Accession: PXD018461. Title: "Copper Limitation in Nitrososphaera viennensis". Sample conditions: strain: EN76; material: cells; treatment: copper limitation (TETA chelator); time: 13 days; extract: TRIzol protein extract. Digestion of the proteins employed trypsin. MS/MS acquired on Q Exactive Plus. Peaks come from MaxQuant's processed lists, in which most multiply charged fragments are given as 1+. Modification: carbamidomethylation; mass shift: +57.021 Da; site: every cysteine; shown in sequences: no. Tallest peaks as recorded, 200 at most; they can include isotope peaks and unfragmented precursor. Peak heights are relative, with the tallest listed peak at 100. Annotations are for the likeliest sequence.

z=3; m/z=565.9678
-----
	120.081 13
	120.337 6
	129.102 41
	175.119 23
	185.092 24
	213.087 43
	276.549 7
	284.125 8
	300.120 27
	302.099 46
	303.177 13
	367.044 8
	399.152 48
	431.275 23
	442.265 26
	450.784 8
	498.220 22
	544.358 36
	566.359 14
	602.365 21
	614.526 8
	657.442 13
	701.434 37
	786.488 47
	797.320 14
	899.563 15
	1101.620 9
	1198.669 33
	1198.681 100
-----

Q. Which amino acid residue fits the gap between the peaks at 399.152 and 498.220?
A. It works out to 99.068, which fits valine (V) (residue mass 99.068).

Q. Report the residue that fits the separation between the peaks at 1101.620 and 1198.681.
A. Peak-to-peak difference 97.061; matches proline (P), residue mass 97.053.

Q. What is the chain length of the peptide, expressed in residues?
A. Residues: 15.

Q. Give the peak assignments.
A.
  175.12 y1
  185.09 a2
  213.09 b2
  284.13 b3
  300.12 int(PSD)
  302.10 int(DAD)
  303.18 y2
  399.15 b4
  431.28 y3
  498.22 b5
  544.36 y4
  657.44 y5
  786.49 y6
  899.56 y7
  1101.62 y9
  1198.68 y10

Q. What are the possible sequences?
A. PDADVPSDIEIIKQR (prob. 0.99)

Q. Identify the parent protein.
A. Isopentenyl-diphosphate delta-isomerase (fni, A0A060HHI3), residues 2 to 16.

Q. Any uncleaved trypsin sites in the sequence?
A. Uncut after K13; total 1.